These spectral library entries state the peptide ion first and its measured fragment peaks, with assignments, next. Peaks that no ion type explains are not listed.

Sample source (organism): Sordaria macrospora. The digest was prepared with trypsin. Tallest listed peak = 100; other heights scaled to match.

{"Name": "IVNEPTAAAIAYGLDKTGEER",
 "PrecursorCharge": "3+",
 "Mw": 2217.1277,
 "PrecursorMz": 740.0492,
 "mz": [157.134,175.119,185.129,185.165,213.160,214.118,216.097,226.082,244.093,252.134,270.145,304.161,327.202,341.183,412.219,456.246,525.300,591.272,719.369,782.900,833.429,834.392,881.954,946.475,1003.499,1004.500,1238.605,1351.681,1422.719,1493.754,1564.804],
 "relInt": [12,13,9,85,40,12,16,19,25,8,11,15,30,14,24,9,15,11,24,10,9,17,79,14,22,51,100,57,39,42,10],
 "ann": ["AI-CO internal","y(1)","AI internal","a(2)","b(2)","VN internal","NE-CO internal","NE-H2O internal","NE internal","PTA-H2O internal","PTA internal","y(2)","b(3)","PTAA internal","PTAAA internal","b(4)","PTAAAI internal","y(5)","y(6)","y(15)++","y(16)++","y(7)","y(17)++","y(18)++","y(19)++","y(9)","y(11)","y(12)","y(13)","y(14)","y(15)"]}
Probability correct: 99%

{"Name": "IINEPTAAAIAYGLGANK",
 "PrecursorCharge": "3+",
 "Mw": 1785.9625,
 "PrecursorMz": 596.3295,
 "mz": [129.102,136.076,147.112,171.113,199.107,199.180,207.112,227.176,235.107,244.092,261.156,292.129,332.193,341.222,389.214,412.216,470.259,502.298,559.320,650.352,722.382,793.422,810.430,863.453,881.472,906.514,977.535,1048.579],
 "relInt": [22,43,5,4,4,30,8,12,5,5,18,5,6,4,28,9,4,12,57,6,89,100,27,20,60,39,12,6],
 "ann": ["y(1)-H2O","imm Y","y(1)","GL internal","PT internal","a(2)","AY-CO internal","b(2)","AY internal","NE internal","y(2)","AYG internal","y(3)","b(3)","y(4)","PTAAA internal","b(4)","y(5)","y(6)","b(6)-H2O","y(7)","y(8)","b(8)","b(9)-H2O","b(9)","y(9)","y(10)","y(11)"]}
Probability correct: 99%

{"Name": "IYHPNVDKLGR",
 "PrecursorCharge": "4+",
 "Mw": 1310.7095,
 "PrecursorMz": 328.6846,
 "mz": [110.072,136.076,158.092,175.119,184.108,186.123,212.103,214.119,232.140,235.117,237.163,273.134,301.129,311.169,345.223,396.201,401.233,414.211,426.196,441.243,449.758,456.283,473.319,554.290,570.331,588.346,687.414,784.428,801.460,898.510],
 "relInt": [66,32,5,22,8,10,46,3,45,4,2,36,100,11,52,4,4,7,17,4,43,2,37,2,5,51,39,12,35,4],
 "ann": ["imm H","imm Y","y(1)-NH3","y(1)","PN-CO internal","NV-CO internal","PN internal","NV internal","y(2)","HP internal","y(4)++","YH-CO internal","YH internal","PNV internal","y(3)","b(3)-H2O","y(7)++","b(3)","PNVD internal","y(8)-NH3++","y(8)++","VDKL internal","y(4)","PNVDK internal","y(5)-H2O","y(5)","y(6)","y(7)-NH3","y(7)","y(8)"]}
Probability correct: 99%

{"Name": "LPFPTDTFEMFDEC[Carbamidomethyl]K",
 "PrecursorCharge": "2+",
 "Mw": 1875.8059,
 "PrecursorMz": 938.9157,
 "mz": [130.086,133.043,147.113,171.113,183.149,199.107,211.144,217.134,245.076,245.128,307.143,314.133,358.214,418.175,436.186,551.211,562.252,698.278,760.307,833.839,882.367,958.361,1105.423,1206.481,1321.503,1404.551,1422.557,1519.603,1666.671],
 "relInt": [4,3,10,6,37,7,56,26,3,16,21,14,15,8,8,15,3,15,17,9,3,20,16,22,24,6,27,100,31],
 "ann": ["y(1)-NH3","imm C(cam)","y(1)","PT-CO internal","a(2)","PT internal","b(2)","PF-CO internal","DE internal","PF internal","y(2)","PTD internal","b(3)","y(3)-H2O","y(3)","y(4)","PTDTF internal","y(5)","y(12)++","y(13)++","y(14)++","y(7)","y(8)","y(9)","y(10)","y(11)-H2O","y(11)","y(12)","y(13)"]}
Probability correct: 90%